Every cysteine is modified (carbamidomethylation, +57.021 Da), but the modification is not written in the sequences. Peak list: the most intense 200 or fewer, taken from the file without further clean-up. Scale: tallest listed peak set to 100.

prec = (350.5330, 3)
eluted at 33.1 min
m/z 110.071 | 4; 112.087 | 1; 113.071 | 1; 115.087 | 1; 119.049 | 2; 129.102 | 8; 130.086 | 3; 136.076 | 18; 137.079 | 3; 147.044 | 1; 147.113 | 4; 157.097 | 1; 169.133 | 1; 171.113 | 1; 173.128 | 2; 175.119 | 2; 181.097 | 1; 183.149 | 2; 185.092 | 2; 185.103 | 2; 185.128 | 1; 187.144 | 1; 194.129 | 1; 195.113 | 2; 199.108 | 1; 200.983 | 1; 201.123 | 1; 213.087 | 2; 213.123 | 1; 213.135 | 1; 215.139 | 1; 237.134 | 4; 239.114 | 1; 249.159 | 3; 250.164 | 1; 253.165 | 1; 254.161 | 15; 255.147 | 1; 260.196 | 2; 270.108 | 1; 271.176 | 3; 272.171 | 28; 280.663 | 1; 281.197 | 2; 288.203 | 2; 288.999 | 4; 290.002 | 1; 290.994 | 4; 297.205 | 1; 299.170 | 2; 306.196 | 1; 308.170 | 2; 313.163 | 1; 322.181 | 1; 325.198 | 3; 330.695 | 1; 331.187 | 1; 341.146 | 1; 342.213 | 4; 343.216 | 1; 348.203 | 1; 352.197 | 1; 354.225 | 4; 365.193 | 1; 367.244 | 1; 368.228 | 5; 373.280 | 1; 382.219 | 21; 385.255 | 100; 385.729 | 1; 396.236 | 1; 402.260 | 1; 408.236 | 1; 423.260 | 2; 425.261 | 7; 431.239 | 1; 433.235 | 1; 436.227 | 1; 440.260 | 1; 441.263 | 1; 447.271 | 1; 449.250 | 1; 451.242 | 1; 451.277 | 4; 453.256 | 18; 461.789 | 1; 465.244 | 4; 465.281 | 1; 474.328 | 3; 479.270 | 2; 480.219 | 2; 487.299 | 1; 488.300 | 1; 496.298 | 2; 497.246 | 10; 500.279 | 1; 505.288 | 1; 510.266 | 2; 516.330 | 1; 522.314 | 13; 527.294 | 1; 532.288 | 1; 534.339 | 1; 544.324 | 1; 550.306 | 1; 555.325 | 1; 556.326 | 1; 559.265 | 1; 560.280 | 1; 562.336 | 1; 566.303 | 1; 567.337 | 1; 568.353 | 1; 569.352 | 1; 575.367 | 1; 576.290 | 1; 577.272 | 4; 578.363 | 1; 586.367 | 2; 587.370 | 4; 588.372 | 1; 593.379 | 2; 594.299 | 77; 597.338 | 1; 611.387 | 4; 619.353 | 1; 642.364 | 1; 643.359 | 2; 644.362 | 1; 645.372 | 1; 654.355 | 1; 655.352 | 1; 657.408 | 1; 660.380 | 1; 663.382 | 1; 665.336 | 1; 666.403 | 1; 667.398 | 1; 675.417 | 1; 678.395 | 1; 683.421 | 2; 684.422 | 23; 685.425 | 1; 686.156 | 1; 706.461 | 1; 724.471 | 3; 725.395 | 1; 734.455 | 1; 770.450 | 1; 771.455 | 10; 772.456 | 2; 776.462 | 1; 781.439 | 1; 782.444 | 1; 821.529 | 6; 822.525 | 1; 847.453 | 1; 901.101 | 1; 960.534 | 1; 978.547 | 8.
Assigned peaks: 385.255 (y3), 594.299 (internal PRAGPD), 382.219 (internal PRAG), 453.256 (b5), 522.314 (a6), 978.547 (y9), 425.261 (a5), 368.228 (y3-NH3), 325.198 (b3), 271.176 (y2-NH3), 479.270 (internal PRAGP), 299.170 (y5++), 288.203 (y2), 308.170 (b3-NH3), 960.534 (y9-H2O), 396.236 (b4), 725.395 (y7), 550.306 (b6), 367.244 (y3-H2O), 500.279 (y4), 665.336 (b7), 297.205 (a3), 341.146 (internal AGPD), 436.227 (b5-NH3), 112.087 (R-NH3 immonium), 270.108 (internal GPD), 597.338 (y5), 654.355 (y6)
Top hit: APRAGPDPRL - almost certain, 99%
Mods: none
Formula: C45H76N16O13
Bond coverage: 7 of 9
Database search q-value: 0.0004
Protein: G1/S-specific cyclin-D3 (CCND3, P30281)
Taxon: Homo sapiens
Measured neutral mass: 1048.577 Da
Residues the ladder does not order: P2-R3, R9-L10
Likely co-fragmented peptide: YLSPVRSPK (3+), giving 147.113 (y1), 487.299 (y4), 586.367 (y5), 683.421 (y6), 770.450 (y7)

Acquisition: Sample: Homo sapiens. No protease step here; the peptides were measured undigested. The mass spectrometer was Orbitrap Fusion Lumos.